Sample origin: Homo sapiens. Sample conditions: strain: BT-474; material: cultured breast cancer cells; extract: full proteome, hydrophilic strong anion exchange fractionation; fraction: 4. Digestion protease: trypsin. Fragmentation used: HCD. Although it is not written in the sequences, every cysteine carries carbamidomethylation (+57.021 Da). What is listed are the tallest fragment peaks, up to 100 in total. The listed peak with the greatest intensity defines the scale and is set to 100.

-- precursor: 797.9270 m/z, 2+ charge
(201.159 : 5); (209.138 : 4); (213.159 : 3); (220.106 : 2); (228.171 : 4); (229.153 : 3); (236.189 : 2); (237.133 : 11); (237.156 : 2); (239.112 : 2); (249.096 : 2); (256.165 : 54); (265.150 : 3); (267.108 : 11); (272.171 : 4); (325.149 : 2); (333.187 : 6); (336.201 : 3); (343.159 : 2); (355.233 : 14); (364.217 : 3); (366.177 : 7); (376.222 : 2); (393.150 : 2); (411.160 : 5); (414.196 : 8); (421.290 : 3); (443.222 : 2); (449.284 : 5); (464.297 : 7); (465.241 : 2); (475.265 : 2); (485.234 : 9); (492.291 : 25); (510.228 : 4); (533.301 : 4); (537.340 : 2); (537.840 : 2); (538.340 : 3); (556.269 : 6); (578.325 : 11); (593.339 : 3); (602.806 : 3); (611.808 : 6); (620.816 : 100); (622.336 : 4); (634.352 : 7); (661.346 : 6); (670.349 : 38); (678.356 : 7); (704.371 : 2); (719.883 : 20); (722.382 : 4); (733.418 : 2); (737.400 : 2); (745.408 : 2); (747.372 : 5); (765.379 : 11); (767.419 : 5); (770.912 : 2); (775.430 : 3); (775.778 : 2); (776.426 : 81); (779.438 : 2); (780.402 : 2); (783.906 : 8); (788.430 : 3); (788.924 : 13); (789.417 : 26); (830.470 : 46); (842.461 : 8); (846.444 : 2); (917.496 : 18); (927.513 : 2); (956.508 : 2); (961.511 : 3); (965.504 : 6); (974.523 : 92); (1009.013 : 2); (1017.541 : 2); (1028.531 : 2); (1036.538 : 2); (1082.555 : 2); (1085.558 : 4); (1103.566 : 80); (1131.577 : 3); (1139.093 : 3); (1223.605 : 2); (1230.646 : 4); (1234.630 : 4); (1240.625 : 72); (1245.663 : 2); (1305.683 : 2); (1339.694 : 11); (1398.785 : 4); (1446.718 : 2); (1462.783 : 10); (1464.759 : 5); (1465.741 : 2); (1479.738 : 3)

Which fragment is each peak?
333.19 = y3, 533.30 = y5, 634.35 = y6, 733.42 = y7, 830.47 = y8, 917.50 = y9, 974.52 = y10, 1103.57 = y11, 1240.63 = y12, 620.82 = y12²⁺, 1339.69 = y13, 670.35 = y13²⁺, 719.88 = y14²⁺, 256.17 = b2, 355.23 = b3, 492.29 = b4, 678.36 = b6, 765.38 = b7, 961.51 = b9, 956.51 = y10-H2O, 1085.56 = y11-H2O, 1223.61 = y12-NH3, 611.81 = y12-H2O²⁺, 661.35 = y13-H2O²⁺, 747.37 = b7-H2O, 1131.58 = b11-H2O, 228.17 = a2, 464.30 = a4, 788.92 = precursor-H2O²⁺, 789.42 = precursor-NH3²⁺, 209.14 = internal-VH-CO, 237.13 = internal-VH, 239.11 = internal-HE-CO, 249.10 = internal-HE-H2O, 267.11 = internal-HE, 336.20 = internal-VVH, 366.18 = internal-VHE, 411.16 = internal-HEGS, 465.24 = internal-VVHE

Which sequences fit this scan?
(carb)-LVVHEGSPVTSISAR
Estimated probability: 99%
Could also be: nothing close

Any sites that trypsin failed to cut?
None present.

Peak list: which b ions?
b2, b3, b4, b6, b7 and b9.